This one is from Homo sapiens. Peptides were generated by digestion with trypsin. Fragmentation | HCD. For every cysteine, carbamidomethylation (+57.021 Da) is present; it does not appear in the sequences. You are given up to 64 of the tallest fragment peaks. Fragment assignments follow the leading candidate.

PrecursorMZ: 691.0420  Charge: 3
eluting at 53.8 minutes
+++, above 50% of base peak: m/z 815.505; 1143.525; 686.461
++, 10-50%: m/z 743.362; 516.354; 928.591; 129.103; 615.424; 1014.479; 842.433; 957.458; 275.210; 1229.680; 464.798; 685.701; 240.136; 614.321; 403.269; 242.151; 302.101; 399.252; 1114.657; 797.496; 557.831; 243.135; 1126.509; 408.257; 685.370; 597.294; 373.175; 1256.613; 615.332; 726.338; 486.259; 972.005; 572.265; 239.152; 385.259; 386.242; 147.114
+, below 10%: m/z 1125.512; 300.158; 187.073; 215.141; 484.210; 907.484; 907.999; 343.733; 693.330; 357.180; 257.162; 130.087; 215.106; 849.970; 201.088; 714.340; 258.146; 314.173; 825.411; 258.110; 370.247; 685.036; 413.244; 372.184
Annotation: [(147.114, "y1"), (275.210, "y2"), (403.269, "y3"), (516.354, "y4"), (615.424, "y5"), (686.461, "y6"), (343.733, "y6^2+"), (815.505, "y7"), (408.257, "y7^2+"), (928.591, "y8"), (464.798, "y8^2+"), (1114.657, "y10"), (557.831, "y10^2+"), (1229.680, "y11"), (849.970, "y15^2+"), (907.484, "y16^2+"), (972.005, "y17^2+"), (258.146, "b2"), (373.175, "b3"), (486.259, "b4"), (614.321, "b5"), (743.362, "b6"), (372.184, "b6^2+"), (842.433, "b7"), (957.458, "b8"), (1014.479, "b9"), (1143.525, "b10"), (572.265, "b10^2+"), (1256.613, "b11"), (693.330, "b12^2+"), (129.103, "y1-18"), (130.087, "y1-17"), (385.259, "y3-18"), (386.242, "y3-17"), (797.496, "y7-18"), (399.252, "y7-18^2+"), (240.136, "b2-18"), (597.294, "b5-17"), (726.338, "b6-17"), (825.411, "b7-17"), (1125.512, "b10-18"), (1126.509, "b10-17"), (685.036, "precursor-18^3+"), (685.370, "precursor-17^3+"), (187.073, "internal-GE"), (201.088, "internal-EA"), (215.106, "internal-VD"), (215.141, "internal-EI-28"), (242.151, "internal-LQ"), (243.135, "internal-EI"), (257.162, "internal-QK"), (258.110, "internal-QE"), (300.158, "internal-GEI"), (302.101, "internal-DGE"), (314.173, "internal-IEA"), (357.180, "internal-DLQ"), (370.247, "internal-LQK"), (413.244, "internal-IEAV"), (685.701, "precursor-17^3+ M+1")]
Sequences that fit:
1) KEDLQEVDGEIEAVLQKK	0.99
Elemental formula: C89H151N23O33 | Precursor error: +9.5 ppm | Protein: Nuclear valosin-containing protein-like (NVL, O15381) | Position in protein: 232-249 | Observed mass: 2070.104 Da | Order not shown by the fragments: none